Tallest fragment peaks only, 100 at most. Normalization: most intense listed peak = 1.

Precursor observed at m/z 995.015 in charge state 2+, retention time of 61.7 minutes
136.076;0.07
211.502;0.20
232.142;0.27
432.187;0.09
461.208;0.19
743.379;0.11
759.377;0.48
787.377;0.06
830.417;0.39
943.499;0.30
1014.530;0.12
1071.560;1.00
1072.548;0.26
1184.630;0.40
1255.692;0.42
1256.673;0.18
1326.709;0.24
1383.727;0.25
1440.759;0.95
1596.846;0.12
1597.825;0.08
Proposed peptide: TAGYGVGGAALGALAGGAIGGN(+0.98)GR
Match probability: 98%
Mods: deamidation on N22 | Monoisotopic mass: 1988.0076 Da | Explained intensity: 87% | Backbone bonds with an ion: 13 of 23 | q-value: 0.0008 | Taxon: Brucella abortus | Neutral mass: 1988.015 Da | Residues whose order the peaks leave open: T1-Y4, G5-V6, G16-I19, G20-N22, G23-R24
Peaks accounted for:
m/z 136.076: Imm-Y
m/z 232.142: y(2)
m/z 432.187: b(5)-H2O
m/z 461.208: y(5)
m/z 759.377: y(9)
m/z 787.377: b(10)-H2O
m/z 830.417: y(10)
m/z 943.499: y(11)
m/z 1014.530: y(12)
m/z 1071.560: y(13)
m/z 1184.630: y(14)
m/z 1255.692: y(15)
m/z 1326.709: y(16)
m/z 1383.727: y(17)
m/z 1440.759: y(18)
m/z 1596.846: y(20)

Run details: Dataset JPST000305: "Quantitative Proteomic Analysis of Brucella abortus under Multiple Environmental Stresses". This one is from Brucella abortus. The sample: strain: 104-M; material: cells. enzyme=trypsin. Acquisition instrument: Q Exactive.